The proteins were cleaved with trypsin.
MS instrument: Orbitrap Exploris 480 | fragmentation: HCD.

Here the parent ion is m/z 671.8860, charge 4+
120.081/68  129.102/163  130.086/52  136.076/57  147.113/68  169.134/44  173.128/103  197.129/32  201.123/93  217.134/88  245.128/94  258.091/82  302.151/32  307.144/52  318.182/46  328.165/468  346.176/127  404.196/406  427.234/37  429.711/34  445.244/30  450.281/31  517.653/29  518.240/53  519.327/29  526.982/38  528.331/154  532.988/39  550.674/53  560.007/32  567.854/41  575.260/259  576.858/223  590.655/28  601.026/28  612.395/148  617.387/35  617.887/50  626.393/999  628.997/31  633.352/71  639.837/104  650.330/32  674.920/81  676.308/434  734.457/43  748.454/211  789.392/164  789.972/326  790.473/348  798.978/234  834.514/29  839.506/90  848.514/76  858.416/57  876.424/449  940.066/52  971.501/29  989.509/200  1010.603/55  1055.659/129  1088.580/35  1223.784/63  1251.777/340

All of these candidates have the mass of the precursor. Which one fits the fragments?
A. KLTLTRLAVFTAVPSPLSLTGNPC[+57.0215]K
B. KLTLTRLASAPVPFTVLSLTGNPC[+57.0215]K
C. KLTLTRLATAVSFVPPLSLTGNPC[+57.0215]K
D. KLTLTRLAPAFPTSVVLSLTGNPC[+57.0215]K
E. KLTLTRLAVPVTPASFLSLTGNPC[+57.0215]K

B
The b and y ions that match come to 10 for A, 21 for B, 10 for C, 13 for D and 10 for E.

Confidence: 0.99
Identified fragments: [(147.113, "y1"), (307.144, "y2"), (404.196, "y3"), (518.240, "y4"), (575.260, "y5"), (676.308, "y6"), (789.392, "y7"), (876.424, "y8"), (989.509, "y9"), (1088.580, "y10"), (1055.659, "b10"), (528.331, "b10++"), (576.858, "b11++"), (1251.777, "b12"), (626.393, "b12++"), (674.920, "b13++"), (450.281, "b13+++"), (748.454, "b14++"), (798.978, "b15++"), (532.988, "b15+++"), (848.514, "b16++"), (129.102, "y1-H2O"), (130.086, "y1-NH3"), (858.416, "y8-H2O"), (429.711, "y8-H2O++"), (971.501, "y9-H2O"), (519.327, "b10-H2O++"), (567.854, "b11-H2O++"), (617.387, "b12-H2O++"), (789.972, "b15-H2O++"), (839.506, "b16-H2O++"), (1223.784, "a12"), (169.134, "int. PV-CO"), (173.128, "int. TV-CO"), (197.129, "int. PV"), (201.123, "int. TV"), (217.134, "int. PF-CO"), (245.128, "int. PF"), (258.091, "int. PC[+57.0215]"), (328.165, "int. PFT-H2O"), (346.176, "int. PFT"), (445.244, "int. VPFT"), (120.081, "Imm-F"), (617.887, "b12-H2O++ isotope"), (790.473, "b15-H2O++ isotope")]